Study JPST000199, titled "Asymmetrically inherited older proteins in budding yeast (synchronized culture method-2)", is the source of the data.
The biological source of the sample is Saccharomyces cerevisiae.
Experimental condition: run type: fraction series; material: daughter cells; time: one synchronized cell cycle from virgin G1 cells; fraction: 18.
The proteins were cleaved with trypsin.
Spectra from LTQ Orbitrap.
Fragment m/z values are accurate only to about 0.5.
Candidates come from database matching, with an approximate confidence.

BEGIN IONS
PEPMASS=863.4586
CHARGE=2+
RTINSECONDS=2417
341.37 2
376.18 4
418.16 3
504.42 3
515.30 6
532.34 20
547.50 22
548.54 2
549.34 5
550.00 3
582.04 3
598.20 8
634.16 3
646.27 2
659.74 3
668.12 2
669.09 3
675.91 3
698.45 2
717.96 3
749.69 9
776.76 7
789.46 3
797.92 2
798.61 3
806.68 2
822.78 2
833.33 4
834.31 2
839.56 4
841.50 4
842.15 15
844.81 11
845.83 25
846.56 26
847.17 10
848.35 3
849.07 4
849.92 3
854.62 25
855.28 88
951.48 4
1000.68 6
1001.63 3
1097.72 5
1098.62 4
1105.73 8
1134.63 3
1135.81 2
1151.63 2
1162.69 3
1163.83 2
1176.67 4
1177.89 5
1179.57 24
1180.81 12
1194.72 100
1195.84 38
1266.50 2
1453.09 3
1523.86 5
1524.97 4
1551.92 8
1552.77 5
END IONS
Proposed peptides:
#1 NNFRPPPQVESSVVR | 0.99
PTMs: none | Formula: C75H120N24O23 | Monoisotopic mass: 1724.8958 Da | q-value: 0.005 | Source protein: Dimethyladenosine transferase (DIM1, P41819) | Species: Saccharomyces cerevisiae | Measured neutral mass: 1724.903 Da | Order taken from the database: P7-Q8, V9-E10, S11-V14
Ion assignments: 547.50: y(5) | 1000.68: y(9) | 1097.72: y(10) +P | 1194.72: y(11) +P | 598.20: y(11)(2+) | 749.69: y(13)(2+) +FR | 376.18: b(3) +NNF | 532.34: b(4) +R | 951.48: b(8) | 1179.57: b(10) +VE | 1551.92: b(14) | 1176.67: y(11)-18 | 515.30: b(4)-17 | 1162.69: b(10)-17 | 504.42: a(4) | 698.45: a(6) | 1523.86: a(14) | 854.62: p-18(2+) | 548.54: y(5) iso1 | 1001.63: y(9) iso1 | 1098.62: y(10) iso1 | 1163.83: b(10)-17 iso1 | 1195.84: y(11) iso1 | 1552.77: b(14) iso1